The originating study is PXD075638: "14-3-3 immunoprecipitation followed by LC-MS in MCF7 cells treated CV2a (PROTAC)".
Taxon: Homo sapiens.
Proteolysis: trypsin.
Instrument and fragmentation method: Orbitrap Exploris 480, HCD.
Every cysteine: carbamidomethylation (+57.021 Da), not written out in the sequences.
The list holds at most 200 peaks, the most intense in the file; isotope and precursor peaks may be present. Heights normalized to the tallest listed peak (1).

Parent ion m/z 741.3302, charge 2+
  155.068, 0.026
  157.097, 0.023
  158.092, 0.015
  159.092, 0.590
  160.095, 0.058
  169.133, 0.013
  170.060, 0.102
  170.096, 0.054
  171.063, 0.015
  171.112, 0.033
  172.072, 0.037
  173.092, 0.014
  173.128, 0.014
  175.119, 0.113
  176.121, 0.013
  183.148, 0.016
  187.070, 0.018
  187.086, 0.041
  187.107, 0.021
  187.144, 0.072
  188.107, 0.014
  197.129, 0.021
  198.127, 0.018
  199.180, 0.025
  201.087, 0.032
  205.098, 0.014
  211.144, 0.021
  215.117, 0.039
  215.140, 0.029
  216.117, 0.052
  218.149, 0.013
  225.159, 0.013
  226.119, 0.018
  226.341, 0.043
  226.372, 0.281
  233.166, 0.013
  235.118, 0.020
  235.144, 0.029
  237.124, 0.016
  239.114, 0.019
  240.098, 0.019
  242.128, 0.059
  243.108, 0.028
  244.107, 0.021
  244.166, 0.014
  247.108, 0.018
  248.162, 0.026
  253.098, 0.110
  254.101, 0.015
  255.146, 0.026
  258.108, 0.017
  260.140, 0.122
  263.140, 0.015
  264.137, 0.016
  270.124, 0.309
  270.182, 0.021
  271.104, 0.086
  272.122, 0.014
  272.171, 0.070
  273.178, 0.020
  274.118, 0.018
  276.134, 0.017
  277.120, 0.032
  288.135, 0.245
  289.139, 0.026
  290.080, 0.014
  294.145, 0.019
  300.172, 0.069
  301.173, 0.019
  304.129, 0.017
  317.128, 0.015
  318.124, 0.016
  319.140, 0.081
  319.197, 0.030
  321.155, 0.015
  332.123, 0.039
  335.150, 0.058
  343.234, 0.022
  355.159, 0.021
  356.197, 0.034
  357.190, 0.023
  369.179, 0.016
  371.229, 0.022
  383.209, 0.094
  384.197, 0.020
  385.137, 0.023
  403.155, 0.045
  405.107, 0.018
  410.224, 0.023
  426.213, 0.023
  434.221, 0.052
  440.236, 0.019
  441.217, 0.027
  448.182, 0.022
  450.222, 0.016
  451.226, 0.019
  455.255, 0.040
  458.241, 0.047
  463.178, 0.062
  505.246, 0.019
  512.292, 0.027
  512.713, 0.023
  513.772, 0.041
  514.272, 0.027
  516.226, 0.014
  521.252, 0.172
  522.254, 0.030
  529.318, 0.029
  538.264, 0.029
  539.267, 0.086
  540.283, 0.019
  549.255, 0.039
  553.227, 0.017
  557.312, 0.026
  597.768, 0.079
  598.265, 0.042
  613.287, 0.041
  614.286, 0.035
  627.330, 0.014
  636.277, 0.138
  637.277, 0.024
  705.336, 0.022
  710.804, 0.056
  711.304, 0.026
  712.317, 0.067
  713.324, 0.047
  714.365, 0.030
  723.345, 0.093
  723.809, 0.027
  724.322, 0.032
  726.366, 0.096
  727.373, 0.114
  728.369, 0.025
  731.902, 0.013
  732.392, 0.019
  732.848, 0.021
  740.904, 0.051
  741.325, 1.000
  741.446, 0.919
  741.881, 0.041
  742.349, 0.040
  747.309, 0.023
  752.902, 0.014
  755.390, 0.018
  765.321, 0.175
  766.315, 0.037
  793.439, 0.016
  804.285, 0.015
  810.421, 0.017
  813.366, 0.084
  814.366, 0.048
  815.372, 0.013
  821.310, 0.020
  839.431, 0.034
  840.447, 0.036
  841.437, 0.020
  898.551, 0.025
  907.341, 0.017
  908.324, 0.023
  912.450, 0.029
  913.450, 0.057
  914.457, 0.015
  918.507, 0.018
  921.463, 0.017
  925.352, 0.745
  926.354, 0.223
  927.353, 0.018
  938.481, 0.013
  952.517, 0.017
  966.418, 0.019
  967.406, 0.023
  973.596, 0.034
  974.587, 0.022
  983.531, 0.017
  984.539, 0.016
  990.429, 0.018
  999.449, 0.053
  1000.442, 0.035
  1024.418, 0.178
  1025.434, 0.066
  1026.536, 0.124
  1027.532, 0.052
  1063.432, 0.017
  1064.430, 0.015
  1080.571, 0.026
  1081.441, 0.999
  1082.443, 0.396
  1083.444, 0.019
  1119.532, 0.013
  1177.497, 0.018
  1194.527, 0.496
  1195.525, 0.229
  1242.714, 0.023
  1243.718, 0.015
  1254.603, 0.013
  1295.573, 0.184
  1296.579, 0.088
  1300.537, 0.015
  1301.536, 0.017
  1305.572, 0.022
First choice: WTIGVCEDSVCR (99%)
Elemental formula: C61H96N18O21S2; Calculated mass: 1480.6439 Da; Explained intensity: 49%; Backbone bonds with an ion: 11 of 11; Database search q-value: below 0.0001; Taxon: Homo sapiens; Measured neutral mass: 1480.646 Da
Interpreted peaks: 175.119 (y1) | 335.150 (y2) | 434.221 (y3) | 521.252 (y4) | 636.277 (y5) | 765.321 (y6) | 925.352 (y7) | 463.178 (y7^2) | 1024.418 (y8) | 512.713 (y8^2) | 1081.441 (y9) | 1194.527 (y10) | 597.768 (y10^2) | 1295.573 (y11) | 288.135 (b2) | 458.241 (b4) | 557.312 (b5) | 158.092 (y1-NH3) | 318.124 (y2-NH3) | 747.309 (y6-H2O) | 907.341 (y7-H2O) | 908.324 (y7-NH3) | 1063.432 (y9-H2O) | 1177.497 (y10-NH3) | 270.124 (b2-H2O) | 383.209 (b3-H2O) | 260.140 (a2) | 529.318 (a5) | 157.097 (internal-GV) | 171.112 (internal-IG) | 187.107 (internal-SV) | 187.144 (internal-TI-CO) | 197.129 (internal-TI-H2O) | 215.140 (internal-TI) | 270.182 (internal-IGV) | 290.080 (internal-CE) | 317.128 (internal-GVC) | 371.229 (internal-TIGV) | 405.107 (internal-CED) | 159.092 (imm. W) | 160.095 (imm. W+i) | 176.121 (y1+i) | 289.139 (b2+i) | 522.254 (y4+i) | 598.265 (y10^2+i) | 637.277 (y5+i) | 926.354 (y7+i) | 927.353 (y7+2i) | 1064.430 (y9-H2O+i) | 1082.443 (y9+i) | 1083.444 (y9+2i) | 1195.525 (y10+i) | 1296.579 (y11+i)